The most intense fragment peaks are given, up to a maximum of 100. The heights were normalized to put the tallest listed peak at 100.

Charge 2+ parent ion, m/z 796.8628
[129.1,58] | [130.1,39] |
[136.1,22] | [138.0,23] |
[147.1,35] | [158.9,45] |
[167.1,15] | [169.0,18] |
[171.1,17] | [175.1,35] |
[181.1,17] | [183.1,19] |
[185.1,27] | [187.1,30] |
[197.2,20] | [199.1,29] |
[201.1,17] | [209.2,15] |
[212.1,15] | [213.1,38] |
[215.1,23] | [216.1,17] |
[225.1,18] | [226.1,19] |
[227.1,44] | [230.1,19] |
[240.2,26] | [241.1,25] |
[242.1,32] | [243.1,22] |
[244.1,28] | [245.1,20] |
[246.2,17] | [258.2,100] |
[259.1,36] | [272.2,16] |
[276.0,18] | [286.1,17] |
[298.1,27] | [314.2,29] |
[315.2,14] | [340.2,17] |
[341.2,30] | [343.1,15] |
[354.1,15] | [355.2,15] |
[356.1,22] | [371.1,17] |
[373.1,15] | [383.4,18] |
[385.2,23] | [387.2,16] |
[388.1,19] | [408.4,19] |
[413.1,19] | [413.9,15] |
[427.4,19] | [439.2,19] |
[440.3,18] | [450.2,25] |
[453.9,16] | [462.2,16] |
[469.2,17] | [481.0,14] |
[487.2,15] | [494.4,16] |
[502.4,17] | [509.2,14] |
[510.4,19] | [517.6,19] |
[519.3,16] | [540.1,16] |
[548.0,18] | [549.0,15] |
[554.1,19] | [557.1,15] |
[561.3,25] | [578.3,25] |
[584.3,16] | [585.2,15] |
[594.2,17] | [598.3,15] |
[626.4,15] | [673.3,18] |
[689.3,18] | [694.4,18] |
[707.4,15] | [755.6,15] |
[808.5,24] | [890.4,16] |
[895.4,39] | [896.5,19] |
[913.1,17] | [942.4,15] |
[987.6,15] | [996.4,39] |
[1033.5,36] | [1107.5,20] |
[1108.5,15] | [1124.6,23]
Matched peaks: y1-18 at 129.1; y1 at 147.1; b2 at 158.9; a3 at 230.1; b3-18 at 240.2; b3 at 258.2; y2 at 314.2; b4 at 371.1; y4-98 at 450.2; y7^2 at 453.9; y9^2 or y4 at 548.0; y5-98 at 578.3; y6-98 at 707.4; y8-98 at 895.4; y8-98 M+1 at 896.5; y9-98 at 996.4; y10-98 at 1124.6
Plausible peptides:
1) TGVIQTSTEQSFS[Phospho]K [80%]
2) TGVIQTSTEQS[Phospho]FSK [20%]
Too few site-determining ions to place the modification firmly.
Neutral mass: 1591.711 Da

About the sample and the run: Sample source (organism): Mus musculus. Acquisition was done on Orbitrap Fusion Lumos. Expect fragment mass errors of up to 0.5 m/z.